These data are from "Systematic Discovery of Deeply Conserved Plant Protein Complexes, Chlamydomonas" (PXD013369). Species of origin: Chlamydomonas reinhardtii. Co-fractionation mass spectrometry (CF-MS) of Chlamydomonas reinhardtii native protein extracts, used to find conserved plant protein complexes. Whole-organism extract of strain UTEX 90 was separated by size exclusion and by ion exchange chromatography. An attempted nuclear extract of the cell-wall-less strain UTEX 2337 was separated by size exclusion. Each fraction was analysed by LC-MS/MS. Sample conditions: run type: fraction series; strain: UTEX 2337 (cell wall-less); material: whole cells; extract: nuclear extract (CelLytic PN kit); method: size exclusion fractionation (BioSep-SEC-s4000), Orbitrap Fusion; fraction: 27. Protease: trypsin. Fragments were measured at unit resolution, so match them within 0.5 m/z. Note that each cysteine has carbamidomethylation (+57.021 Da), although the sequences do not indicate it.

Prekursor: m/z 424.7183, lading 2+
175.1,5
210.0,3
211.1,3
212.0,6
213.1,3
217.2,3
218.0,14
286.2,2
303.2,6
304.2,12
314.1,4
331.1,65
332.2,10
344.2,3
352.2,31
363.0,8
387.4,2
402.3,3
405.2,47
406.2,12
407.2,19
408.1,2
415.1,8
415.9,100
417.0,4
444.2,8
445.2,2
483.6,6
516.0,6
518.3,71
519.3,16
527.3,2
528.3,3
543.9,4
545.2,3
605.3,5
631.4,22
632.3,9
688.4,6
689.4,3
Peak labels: y1 175.1; y2 304.2; y3 405.2; y4 518.3; y5 631.4; y6 688.4; b2 218.0; b3 331.1; b4 444.2; b5 545.2; y2-H2O 286.2; b5-H2O 527.3; a3 303.2; parent-H2O++ 415.9; y3 isotope 406.2; b4 isotope 445.2; y4 isotope 519.3; y5 isotope 632.3; y6 isotope 689.4
Rank 1: CGLLTER, 0.99
Calculated mass: 847.4222 Da; Matched intensity: 75%; Cleavages seen: 6 of 6; Precursor neutral mass: 847.422 Da; Residues whose order the peaks leave open: none